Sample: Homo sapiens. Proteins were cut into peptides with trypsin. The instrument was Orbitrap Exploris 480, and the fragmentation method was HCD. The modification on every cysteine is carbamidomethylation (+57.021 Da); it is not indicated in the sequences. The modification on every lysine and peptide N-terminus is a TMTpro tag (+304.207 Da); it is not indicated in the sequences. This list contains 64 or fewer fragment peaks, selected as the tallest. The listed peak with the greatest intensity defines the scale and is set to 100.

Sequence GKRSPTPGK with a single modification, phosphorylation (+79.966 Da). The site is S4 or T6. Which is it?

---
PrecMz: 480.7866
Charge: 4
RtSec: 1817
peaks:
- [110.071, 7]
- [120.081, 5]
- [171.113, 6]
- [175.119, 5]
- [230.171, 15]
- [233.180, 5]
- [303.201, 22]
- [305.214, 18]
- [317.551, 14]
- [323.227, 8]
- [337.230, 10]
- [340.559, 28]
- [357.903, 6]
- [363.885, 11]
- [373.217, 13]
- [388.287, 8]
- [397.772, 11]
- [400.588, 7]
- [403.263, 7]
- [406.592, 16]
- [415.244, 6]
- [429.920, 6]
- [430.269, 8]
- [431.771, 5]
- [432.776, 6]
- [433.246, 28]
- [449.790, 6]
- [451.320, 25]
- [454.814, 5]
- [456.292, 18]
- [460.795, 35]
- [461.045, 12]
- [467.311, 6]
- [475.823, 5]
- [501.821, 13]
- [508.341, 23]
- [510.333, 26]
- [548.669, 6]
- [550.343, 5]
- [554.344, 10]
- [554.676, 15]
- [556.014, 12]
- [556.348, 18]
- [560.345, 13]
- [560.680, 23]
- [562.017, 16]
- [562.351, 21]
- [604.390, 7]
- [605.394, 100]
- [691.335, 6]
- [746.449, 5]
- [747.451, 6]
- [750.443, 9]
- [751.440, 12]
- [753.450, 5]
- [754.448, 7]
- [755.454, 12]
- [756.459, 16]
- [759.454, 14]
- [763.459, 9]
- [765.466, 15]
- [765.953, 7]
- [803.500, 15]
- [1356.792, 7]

The observation of b4^3 at 373.217 and y5 at 803.500 is consistent with S4 and inconsistent with T6. The modification sits at S4, so the peptide is GKRS(+79.97)PTPGK.

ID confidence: 98%
Matched peaks:
y3^2: 303.201
tag ion: 305.214
b3^3: 317.551
b4^3: 373.217
b2^2: 397.772
y1: 451.320
p-98^4: 456.292
b3-17^2: 467.311
b3^2: 475.823
y2: 508.341
b4-98^2: 510.333
y3: 605.394
y5: 803.500